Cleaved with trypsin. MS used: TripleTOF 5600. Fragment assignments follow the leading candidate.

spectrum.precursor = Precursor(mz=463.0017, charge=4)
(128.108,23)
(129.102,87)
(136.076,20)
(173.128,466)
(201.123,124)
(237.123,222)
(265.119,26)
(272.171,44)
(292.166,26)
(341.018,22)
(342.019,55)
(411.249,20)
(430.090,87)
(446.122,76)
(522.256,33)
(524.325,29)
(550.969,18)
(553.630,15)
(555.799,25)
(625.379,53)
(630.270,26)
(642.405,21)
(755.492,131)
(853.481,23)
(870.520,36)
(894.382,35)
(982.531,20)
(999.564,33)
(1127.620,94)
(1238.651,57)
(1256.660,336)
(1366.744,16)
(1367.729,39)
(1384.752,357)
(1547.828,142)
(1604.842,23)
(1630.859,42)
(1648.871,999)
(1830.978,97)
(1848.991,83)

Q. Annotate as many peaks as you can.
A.
- 1648.87: y13
- 173.13: a2
- 1384.75: y11
- 1256.66: y10
- 237.12: int. TY-CO
- 1547.83: y12
- 755.49: y6
- 201.12: b2
- 1127.62: y9
- 1848.99: precursor
- 1238.65: y10-H2O
- 625.38: y5-NH3
- 272.17: y2
- 1630.86: y13-H2O
- 1367.73: y11-NH3
- 870.52: y7
- 522.26: int. TYKE
- 999.56: y8
- 524.33: y4-NH3
- 265.12: int. TY
- 292.17: int. YK
- 555.80: y9-NH3++
- 853.48: y7-NH3
- 642.41: y5
- 411.25: y3-NH3
- 136.08: immonium Y
- 982.53: y8-NH3
- 1366.74: y11-H2O

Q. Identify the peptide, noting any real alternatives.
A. SITYKEQEDLTLRPR
P(correct): 99%